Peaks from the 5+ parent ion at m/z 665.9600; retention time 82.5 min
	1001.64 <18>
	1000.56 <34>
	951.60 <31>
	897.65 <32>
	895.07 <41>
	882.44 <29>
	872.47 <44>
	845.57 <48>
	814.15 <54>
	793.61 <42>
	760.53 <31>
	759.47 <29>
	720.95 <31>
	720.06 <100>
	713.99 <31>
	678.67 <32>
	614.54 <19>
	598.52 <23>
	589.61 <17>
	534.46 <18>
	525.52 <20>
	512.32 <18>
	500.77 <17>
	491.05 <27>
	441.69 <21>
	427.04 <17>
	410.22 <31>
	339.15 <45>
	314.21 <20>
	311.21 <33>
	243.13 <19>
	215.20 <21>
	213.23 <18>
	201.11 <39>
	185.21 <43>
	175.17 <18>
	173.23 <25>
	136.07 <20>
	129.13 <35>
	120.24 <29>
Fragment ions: y1 +R = 175.17, y6 = 759.47, y7 +L = 872.47, y8 +K = 1000.56, y8^2 = 500.77, y11^2 +ELL = 678.67, y12^2 +A = 713.99, y14^2 +AE = 814.15, b4 = 512.32, b7^2 +LLN = 427.04, b8^2 +Q = 491.05, b9^2 +S = 534.46, b10^2 +Q = 598.52, b12^2 +QD = 720.06, b13^2 +F = 793.61, a1 = 129.13, Imm-F = 120.24
Shortlist:
1) RFAHLLNQSQQDFLAEAELLKLQEEVVR at M+1 (confidence 95%)
Chemical formula: C148H238N42O45 | Calculated mass: 3323.7626 Da | Matched intensity: 47% | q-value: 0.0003 | Order not shown by the fragments: R1-H4, L5-N7, Q11-D12, A15-E16, E18-L20, Q23-V27

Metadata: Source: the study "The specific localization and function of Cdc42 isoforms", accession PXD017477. The origin of the sample is Homo sapiens. The sample: strain: HEK; material: cell lysate; extract: GFP-Trap immunoprecipitation, on-bead trypsin/LysC digest; time: 2 days after transfection. Proteins were cut into peptides with trypsin. Fragmentation: HCD; instrument: Orbitrap Fusion. Fragments were measured at unit resolution, so match them within 0.5 m/z.